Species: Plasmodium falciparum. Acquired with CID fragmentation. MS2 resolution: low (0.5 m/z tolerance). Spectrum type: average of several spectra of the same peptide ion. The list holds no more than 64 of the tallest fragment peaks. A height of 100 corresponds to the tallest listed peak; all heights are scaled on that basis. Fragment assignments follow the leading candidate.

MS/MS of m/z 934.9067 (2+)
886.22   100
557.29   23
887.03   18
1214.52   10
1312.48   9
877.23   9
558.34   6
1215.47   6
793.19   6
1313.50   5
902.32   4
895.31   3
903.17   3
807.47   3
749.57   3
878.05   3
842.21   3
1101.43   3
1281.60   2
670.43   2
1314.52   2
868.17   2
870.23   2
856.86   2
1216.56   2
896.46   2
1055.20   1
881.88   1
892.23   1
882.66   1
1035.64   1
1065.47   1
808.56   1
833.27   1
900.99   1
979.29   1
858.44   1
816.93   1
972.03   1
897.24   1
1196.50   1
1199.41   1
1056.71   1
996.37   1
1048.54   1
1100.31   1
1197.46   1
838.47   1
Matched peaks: 557.29 y5 | 670.43 y6 | 807.47 y7 | 1281.60 y11 | 1312.48 b11 | 749.57 y13-H3PO4++ | 1101.43 b10-H3PO4 | 1214.52 b11-H3PO4 | 886.22 precursor-H3PO4++ | 558.34 y5 iso1 | 808.56 y7 iso1 | 1215.47 b11-H3PO4 iso1 | 1313.50 b11 iso1
Peptide matches: {"SVSFS(+79.97)SEEEHIPVEGR": 0.40, "SVS(+79.97)FSSEEEHIPVEGR": 0.30, "S(+79.97)VSFSSEEEHIPVEGR": 0.10, "SVSFSS(+79.97)EEEHIPVEGR": 0.05}
The fragments leave the site open.